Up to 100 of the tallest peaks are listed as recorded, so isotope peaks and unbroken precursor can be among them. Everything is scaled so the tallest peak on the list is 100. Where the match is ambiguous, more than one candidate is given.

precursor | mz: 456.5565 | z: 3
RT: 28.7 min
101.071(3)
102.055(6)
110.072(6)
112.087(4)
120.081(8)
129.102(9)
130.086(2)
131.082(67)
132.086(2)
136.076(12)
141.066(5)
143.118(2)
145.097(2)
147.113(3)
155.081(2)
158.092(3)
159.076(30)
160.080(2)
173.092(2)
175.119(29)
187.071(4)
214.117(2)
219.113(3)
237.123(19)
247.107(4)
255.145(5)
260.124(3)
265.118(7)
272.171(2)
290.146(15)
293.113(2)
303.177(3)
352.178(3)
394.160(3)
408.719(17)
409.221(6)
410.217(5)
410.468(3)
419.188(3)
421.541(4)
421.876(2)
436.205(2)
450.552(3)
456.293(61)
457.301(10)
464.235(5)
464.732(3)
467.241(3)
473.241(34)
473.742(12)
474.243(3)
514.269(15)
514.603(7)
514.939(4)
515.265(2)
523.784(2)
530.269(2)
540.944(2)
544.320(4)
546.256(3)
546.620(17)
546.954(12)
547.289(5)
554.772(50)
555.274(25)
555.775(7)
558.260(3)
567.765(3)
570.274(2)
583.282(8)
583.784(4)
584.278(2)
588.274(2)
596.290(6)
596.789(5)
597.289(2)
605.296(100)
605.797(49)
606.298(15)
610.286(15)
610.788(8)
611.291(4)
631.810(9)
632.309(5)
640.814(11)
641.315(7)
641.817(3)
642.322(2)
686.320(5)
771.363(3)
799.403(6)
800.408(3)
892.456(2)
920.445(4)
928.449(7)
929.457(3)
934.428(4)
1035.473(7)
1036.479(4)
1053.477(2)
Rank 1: SATYELQREDR
P(correct): 99%
Modifications: none | Matched intensity: 69% | Cleavages seen: 9 of 10 | Source protein: Apolipoprotein B-100 (APOB, P04114) | Species: Homo sapiens | Precursor neutral mass: 1366.648 Da | Peptide ends: one end was not made by the enzyme
Explained peaks:
- 175.119: y1
- 290.146: y2
- 419.188: y3
- 352.178: y5^2+
- 408.719: y6^2+
- 473.241: y7^2+
- 554.772: y8^2+
- 605.296: y9^2+
- 640.814: y10^2+
- 159.076: b2
- 260.124: b3
- 158.092: y1-NH3
- 558.260: y4-NH3
- 686.320: y5-NH3
- 799.403: y6-NH3
- 928.449: y7-NH3
- 464.235: y7-H2O^2+
- 546.256: y8-NH3^2+
- 596.290: y9-H2O^2+
- 631.810: y10-H2O^2+
- 141.066: b2-H2O
- 588.274: b10-H2O^2+
- 131.082: a2
- 450.552: p-H2O^3+
- 145.097: int AT-CO
- 155.081: int AT-H2O
- 173.092: int AT
- 237.123: int TY-CO
- 247.107: int TY-H2O
- 265.118: int TY
- 293.113: int YE
- 394.160: int TYE
- 101.071: imm(Q)
- 102.055: imm(E)
- 112.087: imm(R-NH3)
- 136.076: imm(Y)
- 132.086: a2 isotope
- 160.080: b2 isotope
- 409.221: y6^2+ isotope
- 473.742: y7^2+ isotope
- 474.243: y7^2+ 2nd isotope
- 555.274: y8^2+ isotope
- 555.775: y8^2+ 2nd isotope
- 596.789: y9-H2O^2+ isotope
- 597.289: y9-H2O^2+ 2nd isotope
- 605.797: y9^2+ isotope
- 606.298: y9^2+ 2nd isotope
- 632.309: y10-H2O^2+ isotope
- 641.315: y10^2+ isotope
- 641.817: y10^2+ 2nd isotope
- 642.322: y10^2+ 3rd isotope
- 800.408: y6-NH3 isotope
- 929.457: y7-NH3 isotope

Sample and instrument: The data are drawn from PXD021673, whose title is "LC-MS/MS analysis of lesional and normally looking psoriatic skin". The biological material was derived from Homo sapiens. Conditions of this sample: material: healthy skin; clinical group: healthy volunteer. Proteolytic enzyme: trypsin. Mass spectrometer Q Exactive, fragmentation HCD.